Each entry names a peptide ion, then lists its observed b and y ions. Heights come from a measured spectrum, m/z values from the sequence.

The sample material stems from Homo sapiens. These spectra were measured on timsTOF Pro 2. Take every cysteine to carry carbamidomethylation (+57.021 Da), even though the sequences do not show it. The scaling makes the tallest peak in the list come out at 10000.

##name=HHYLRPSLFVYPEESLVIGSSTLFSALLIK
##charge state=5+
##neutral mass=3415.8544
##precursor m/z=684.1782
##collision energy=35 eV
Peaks
  m/z: 446.233, abundance: 6450, id: b7^2
  m/z: 486.365, abundance: 3984, id: y4
  m/z: 502.775, abundance: 10000, id: b8^2
  m/z: 557.402, abundance: 3840, id: y5
  m/z: 576.309, abundance: 9712, id: b9^2
  m/z: 625.843, abundance: 5361, id: b10^2
  m/z: 644.434, abundance: 4275, id: y6
  m/z: 707.374, abundance: 8188, id: b5
  m/z: 707.375, abundance: 10000, id: b11^2
  m/z: 791.503, abundance: 6738, id: y7
  m/z: 820.423, abundance: 6885, id: b13^2
  m/z: 884.944, abundance: 8911, id: b14^2
  m/z: 904.587, abundance: 5796, id: y8
  m/z: 928.460, abundance: 3479, id: b15^2
  m/z: 985.002, abundance: 5220, id: b16^2
  m/z: 1004.542, abundance: 9277, id: b8
  m/z: 1005.634, abundance: 3188, id: y9
  m/z: 1034.536, abundance: 8477, id: b17^2
  m/z: 1091.078, abundance: 652, id: b18^2
  m/z: 1151.611, abundance: 5000, id: b9
  m/z: 1236.720, abundance: 652, id: y12
  m/z: 1349.804, abundance: 2754, id: y13
  m/z: 1413.743, abundance: 4783, id: b11

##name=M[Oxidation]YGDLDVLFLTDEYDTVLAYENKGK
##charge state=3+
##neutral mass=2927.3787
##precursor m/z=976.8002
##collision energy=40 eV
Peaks
  m/z: 311.106, abundance: 4834, id: b2
  m/z: 368.127, abundance: 7812, id: b3
  m/z: 446.272, abundance: 7881, id: y4
  m/z: 483.154, abundance: 6753, id: b4
  m/z: 561.811, abundance: 4834, id: y10^2
  m/z: 575.315, abundance: 3445, id: y5
  m/z: 711.265, abundance: 10000, id: b6
  m/z: 738.378, abundance: 4702, id: y6
  m/z: 765.378, abundance: 4900, id: y13^2
  m/z: 809.415, abundance: 2119, id: y7
  m/z: 810.334, abundance: 3708, id: b7
  m/z: 873.415, abundance: 7949, id: y15^2
  m/z: 922.499, abundance: 4570, id: y8
  m/z: 923.418, abundance: 1854, id: b8
  m/z: 929.957, abundance: 7681, id: y16^2
  m/z: 1003.491, abundance: 4900, id: y17^2
  m/z: 1060.033, abundance: 5830, id: y18^2
  m/z: 1109.568, abundance: 8677, id: y19^2
  m/z: 1167.081, abundance: 5630, id: y20^2
  m/z: 1183.570, abundance: 6753, id: b10
  m/z: 1281.136, abundance: 6489, id: y22^2
  m/z: 1309.647, abundance: 6226, id: y23^2

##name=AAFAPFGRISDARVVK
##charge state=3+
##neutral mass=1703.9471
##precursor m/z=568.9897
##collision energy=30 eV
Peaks
  m/z: 290.150, abundance: 4963, id: b3
  m/z: 361.187, abundance: 1349, id: b4
  m/z: 458.240, abundance: 884, id: b5
  m/z: 550.830, abundance: 1785, id: y10^2
  m/z: 572.388, abundance: 450, id: y5
  m/z: 624.365, abundance: 1919, id: y11^2
  m/z: 672.891, abundance: 10000, id: y12^2
  m/z: 687.415, abundance: 975, id: y6
  m/z: 708.410, abundance: 2983, id: y13^2
  m/z: 774.447, abundance: 525, id: y7
  m/z: 781.944, abundance: 5728, id: y14^2
  m/z: 817.462, abundance: 2744, id: y15^2
  m/z: 818.431, abundance: 660, id: b8
  m/z: 931.515, abundance: 825, id: b9
  m/z: 1018.547, abundance: 1049, id: b10
  m/z: 1133.574, abundance: 1110, id: b11

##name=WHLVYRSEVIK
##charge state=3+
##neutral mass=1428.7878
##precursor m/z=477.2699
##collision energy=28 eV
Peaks
  m/z: 260.197, abundance: 4453, id: y2
  m/z: 324.146, abundance: 8423, id: b2
  m/z: 359.265, abundance: 1476, id: y3
  m/z: 428.235, abundance: 2010, id: b6^2
  m/z: 437.230, abundance: 3154, id: b3
  m/z: 471.751, abundance: 255, id: b7^2
  m/z: 488.308, abundance: 1425, id: y4
  m/z: 497.290, abundance: 3740, id: y8^2
  m/z: 536.272, abundance: 5190, id: b8^2
  m/z: 536.298, abundance: 1807, id: b4
  m/z: 553.832, abundance: 4224, id: y9^2
  m/z: 575.340, abundance: 2061, id: y5
  m/z: 585.806, abundance: 2494, id: b9^2
  m/z: 622.362, abundance: 10000, id: y10^2
  m/z: 642.348, abundance: 3079, id: b10^2
  m/z: 699.361, abundance: 1603, id: b5
  m/z: 731.441, abundance: 1705, id: y6
  m/z: 855.462, abundance: 1323, id: b6
  m/z: 894.504, abundance: 1450, id: y7
  m/z: 993.573, abundance: 4148, id: y8
  m/z: 1071.537, abundance: 4148, id: b8
  m/z: 1106.657, abundance: 1553, id: y9
  m/z: 1170.605, abundance: 2468, id: b9

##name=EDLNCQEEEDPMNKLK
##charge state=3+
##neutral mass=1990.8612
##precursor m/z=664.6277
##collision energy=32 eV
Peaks
  m/z: 245.077, abundance: 4082, id: b2
  m/z: 358.161, abundance: 2959, id: b3
  m/z: 365.718, abundance: 5767, id: y6^2
  m/z: 388.292, abundance: 2959, id: y3
  m/z: 423.231, abundance: 5430, id: y7^2
  m/z: 472.204, abundance: 3184, id: b4
  m/z: 502.335, abundance: 5396, id: y4
  m/z: 552.274, abundance: 3372, id: y9^2
  m/z: 616.795, abundance: 2847, id: y10^2
  m/z: 632.234, abundance: 3259, id: b5
  m/z: 633.375, abundance: 2247, id: y5
  m/z: 680.824, abundance: 3296, id: y11^2
  m/z: 730.428, abundance: 6553, id: y6
  m/z: 760.840, abundance: 5093, id: y12^2
  m/z: 817.861, abundance: 10000, id: y13^2
  m/z: 845.455, abundance: 2135, id: y7
  m/z: 874.403, abundance: 1011, id: y14^2
  m/z: 931.917, abundance: 3445, id: y15^2
  m/z: 974.498, abundance: 2510, id: y8
  m/z: 1018.378, abundance: 2247, id: b8
  m/z: 1103.540, abundance: 337, id: y9
  m/z: 1232.583, abundance: 2585, id: y10
  m/z: 1262.448, abundance: 5020, id: b10
  m/z: 1360.641, abundance: 1423, id: y11
  m/z: 1520.672, abundance: 1349, id: y12

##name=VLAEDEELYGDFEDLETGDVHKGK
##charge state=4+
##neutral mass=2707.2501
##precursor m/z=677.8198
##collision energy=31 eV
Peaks
  m/z: 284.197, abundance: 1936, id: b3
  m/z: 332.229, abundance: 5664, id: y3
  m/z: 413.239, abundance: 2688, id: b4
  m/z: 469.288, abundance: 2294, id: y4
  m/z: 485.751, abundance: 4121, id: y9^2
  m/z: 528.266, abundance: 2510, id: b5
  m/z: 542.293, abundance: 3943, id: y10^2
  m/z: 599.807, abundance: 5806, id: y11^2
  m/z: 657.309, abundance: 2079, id: b6
  m/z: 664.328, abundance: 3118, id: y12^2
  m/z: 683.383, abundance: 1613, id: y6
  m/z: 737.862, abundance: 3728, id: y13^2
  m/z: 740.405, abundance: 1899, id: y7
  m/z: 786.352, abundance: 1757, id: b7
  m/z: 795.376, abundance: 5913, id: y14^2
  m/z: 823.886, abundance: 8530, id: y15^2
  m/z: 841.453, abundance: 2330, id: y8
  m/z: 899.436, abundance: 6094, id: b8
  m/z: 905.418, abundance: 10000, id: y16^2
  m/z: 961.960, abundance: 3979, id: y17^2
  m/z: 970.495, abundance: 1147, id: y9
  m/z: 1062.499, abundance: 1433, id: b9
  m/z: 1083.579, abundance: 3298, id: y10
  m/z: 1198.606, abundance: 1757, id: y11
  m/z: 1234.547, abundance: 2114, id: b11
  m/z: 1327.649, abundance: 323, id: y12

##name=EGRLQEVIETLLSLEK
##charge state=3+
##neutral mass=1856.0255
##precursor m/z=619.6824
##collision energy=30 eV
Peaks
  m/z: 276.155, abundance: 1819, id: y2
  m/z: 357.182, abundance: 1796, id: b6^2
  m/z: 389.239, abundance: 1289, id: y3
  m/z: 402.247, abundance: 1482, id: y7^2
  m/z: 406.717, abundance: 3025, id: b7^2
  m/z: 456.257, abundance: 807, id: b4
  m/z: 463.259, abundance: 1445, id: b8^2
  m/z: 476.271, abundance: 4893, id: y4
  m/z: 523.311, abundance: 1735, id: y9^2
  m/z: 527.780, abundance: 1289, id: b9^2
  m/z: 578.304, abundance: 1771, id: b10^2
  m/z: 584.315, abundance: 1289, id: b5
  m/z: 589.356, abundance: 5591, id: y5
  m/z: 691.388, abundance: 1519, id: b12^2
  m/z: 702.440, abundance: 3230, id: y6
  m/z: 713.358, abundance: 3411, id: b6
  m/z: 734.904, abundance: 2253, id: b13^2
  m/z: 803.487, abundance: 10000, id: y7
  m/z: 812.426, abundance: 6807, id: b7
  m/z: 864.499, abundance: 711, id: y15^2
  m/z: 925.510, abundance: 2229, id: b8
  m/z: 932.530, abundance: 5532, id: y8
  m/z: 1045.614, abundance: 2664, id: y9
  m/z: 1054.553, abundance: 120, id: b9
  m/z: 1144.682, abundance: 313, id: y10
  m/z: 1155.600, abundance: 807, id: b10

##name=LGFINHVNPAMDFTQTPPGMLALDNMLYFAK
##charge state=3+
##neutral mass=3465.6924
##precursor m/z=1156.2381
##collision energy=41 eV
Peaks
  m/z: 365.218, abundance: 3213, id: y3
  m/z: 528.282, abundance: 2169, id: y4
  m/z: 655.322, abundance: 3052, id: b12^2
  m/z: 682.367, abundance: 2571, id: b6
  m/z: 728.856, abundance: 3613, id: b13^2
  m/z: 772.406, abundance: 1768, id: y6
  m/z: 779.380, abundance: 361, id: b14^2
  m/z: 781.436, abundance: 2089, id: b7
  m/z: 840.928, abundance: 10000, id: y15^2
  m/z: 843.409, abundance: 4658, id: b15^2
  m/z: 886.449, abundance: 2410, id: y7
  m/z: 891.452, abundance: 5503, id: y16^2
  m/z: 893.933, abundance: 8472, id: b16^2
  m/z: 895.478, abundance: 2810, id: b8
  m/z: 942.459, abundance: 3896, id: b17^2
  m/z: 955.481, abundance: 5986, id: y17^2
  m/z: 990.985, abundance: 2571, id: b18^2
  m/z: 1001.476, abundance: 4177, id: y8
  m/z: 1006.005, abundance: 8315, id: y18^2
  m/z: 1063.568, abundance: 4097, id: b10
  m/z: 1079.539, abundance: 4016, id: y19^2
  m/z: 1085.016, abundance: 4097, id: b20^2
  m/z: 1114.560, abundance: 2289, id: y9
  m/z: 1141.558, abundance: 3574, id: b21^2
  m/z: 1177.077, abundance: 3535, id: b22^2
  m/z: 1185.597, abundance: 4578, id: y10
  m/z: 1233.619, abundance: 2208, id: b23^2
  m/z: 1291.133, abundance: 2529, id: b24^2
  m/z: 1298.681, abundance: 1486, id: y11
  m/z: 1429.722, abundance: 1245, id: y12
  m/z: 1518.724, abundance: 1807, id: y27^2
  m/z: 1551.748, abundance: 2329, id: b28^2
  m/z: 1557.752, abundance: 2048, id: b14
  m/z: 1583.796, abundance: 1927, id: y14
  m/z: 1625.282, abundance: 1727, id: b29^2
  m/z: 1680.849, abundance: 2289, id: y15

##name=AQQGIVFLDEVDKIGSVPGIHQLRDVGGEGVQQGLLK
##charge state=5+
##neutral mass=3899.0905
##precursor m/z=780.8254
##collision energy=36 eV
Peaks
  m/z: 328.162, abundance: 1768, id: b3
  m/z: 385.183, abundance: 2744, id: b4
  m/z: 498.267, abundance: 5859, id: b5
  m/z: 558.361, abundance: 2465, id: y5
  m/z: 722.378, abundance: 2465, id: b13^2
  m/z: 744.404, abundance: 2883, id: b7
  m/z: 784.941, abundance: 4465, id: y15^2
  m/z: 807.430, abundance: 3906, id: b15^2
  m/z: 848.971, abundance: 9258, id: y16^2
  m/z: 900.481, abundance: 6279, id: b17^2
  m/z: 917.500, abundance: 1442, id: y17^2
  m/z: 974.042, abundance: 3350, id: y18^2
  m/z: 977.518, abundance: 5254, id: b19^2
  m/z: 1002.553, abundance: 1070, id: y19^2
  m/z: 1051.079, abundance: 4976, id: y20^2
  m/z: 1101.557, abundance: 10000, id: b10
  m/z: 1102.589, abundance: 6230, id: b21^2
  m/z: 1172.640, abundance: 1628, id: y23^2
  m/z: 1200.626, abundance: 1675, id: b11
  m/z: 1229.182, abundance: 3069, id: y24^2
  m/z: 1436.769, abundance: 1581, id: b27^2

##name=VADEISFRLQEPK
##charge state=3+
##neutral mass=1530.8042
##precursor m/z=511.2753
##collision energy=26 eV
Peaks
  m/z: 244.166, abundance: 4324, id: y2
  m/z: 459.264, abundance: 3784, id: y7^2
  m/z: 502.780, abundance: 5449, id: y8^2
  m/z: 559.322, abundance: 2252, id: y9^2
  m/z: 623.843, abundance: 5449, id: y10^2
  m/z: 681.357, abundance: 9956, id: y11^2
  m/z: 716.875, abundance: 10000, id: y12^2
  m/z: 917.520, abundance: 3513, id: y7

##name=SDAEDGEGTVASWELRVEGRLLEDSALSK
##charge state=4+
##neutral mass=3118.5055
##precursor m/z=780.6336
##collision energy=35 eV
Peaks
  m/z: 403.146, abundance: 2610, id: b4
  m/z: 505.298, abundance: 10000, id: y5
  m/z: 518.173, abundance: 6631, id: b5
  m/z: 575.194, abundance: 7280, id: b6
  m/z: 704.237, abundance: 8477, id: b7
  m/z: 761.258, abundance: 8696, id: b8
  m/z: 862.452, abundance: 6846, id: y8
  m/z: 1032.412, abundance: 5107, id: b11
  m/z: 1129.538, abundance: 8804, id: b21^2